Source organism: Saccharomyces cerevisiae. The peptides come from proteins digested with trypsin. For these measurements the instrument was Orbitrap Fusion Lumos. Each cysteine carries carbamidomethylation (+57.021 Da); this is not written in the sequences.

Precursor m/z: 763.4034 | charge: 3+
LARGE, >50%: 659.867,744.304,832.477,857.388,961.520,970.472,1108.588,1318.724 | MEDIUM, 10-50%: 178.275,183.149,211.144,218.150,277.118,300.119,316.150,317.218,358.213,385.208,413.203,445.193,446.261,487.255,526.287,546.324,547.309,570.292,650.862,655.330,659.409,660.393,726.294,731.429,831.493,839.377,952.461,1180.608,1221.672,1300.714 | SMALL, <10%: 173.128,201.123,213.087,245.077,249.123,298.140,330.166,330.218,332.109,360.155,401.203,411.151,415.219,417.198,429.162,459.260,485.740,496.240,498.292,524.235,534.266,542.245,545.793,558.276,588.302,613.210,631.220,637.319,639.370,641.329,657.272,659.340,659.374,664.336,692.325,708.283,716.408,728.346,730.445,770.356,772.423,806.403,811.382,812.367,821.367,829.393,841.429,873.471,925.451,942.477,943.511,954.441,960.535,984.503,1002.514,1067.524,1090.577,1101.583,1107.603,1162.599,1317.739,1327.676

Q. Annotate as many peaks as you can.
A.
218.15,y2 +AK
317.22,y3 +V
446.26,y4 +Q(deam)
547.31,y5 +T
660.39,y6 +I
731.43,y7 +A
832.48,y8 +T
961.52,y9 +E
1108.59,y10 +F
1221.67,y11 +L
1318.72,y12 +P
659.87,y12 2+
716.41,y13 2+ +I
201.12,b2 +LS
316.15,b3 +D
445.19,b4 +E
542.25,b5 +P
744.30,b7 +SD
857.39,b8 +I
970.47,b9 +I
1067.52,b10 +P
1180.61,b11 +L
1327.68,b12 +F
943.51,y9-H2O
1090.58,y10-H2O
545.79,y10-H2O 2+
1300.71,y12-H2O
650.86,y12-H2O 2+
298.14,b3-H2O
524.24,b5-H2O
726.29,b7-H2O
839.38,b8-H2O
952.46,b9-H2O
1162.60,b11-H2O
173.13,a2
417.20,a4
829.39,a8
942.48,a9
183.15,internal IP-CO
211.14,internal IP
245.08,internal DE
249.12,internal FE-CO
277.12,internal FE
300.12,internal PSD
330.17,internal TQ(deam)V
332.11,internal SDE
358.21,internal PLF
401.20,internal TQ(deam)VA
413.20,internal PSDI
415.22,internal ETAI
429.16,internal SDEP
487.26,internal PLFE
526.29,internal PSDII
588.30,internal PLFET
659.34,internal PLFETA

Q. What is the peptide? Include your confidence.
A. LSDEPSDIIPLFETAITQ(deam)VAK (confidence 99%)

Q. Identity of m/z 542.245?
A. mz=542.245; ion=b5; description=the first 5 residues (LSDEP), charge 1+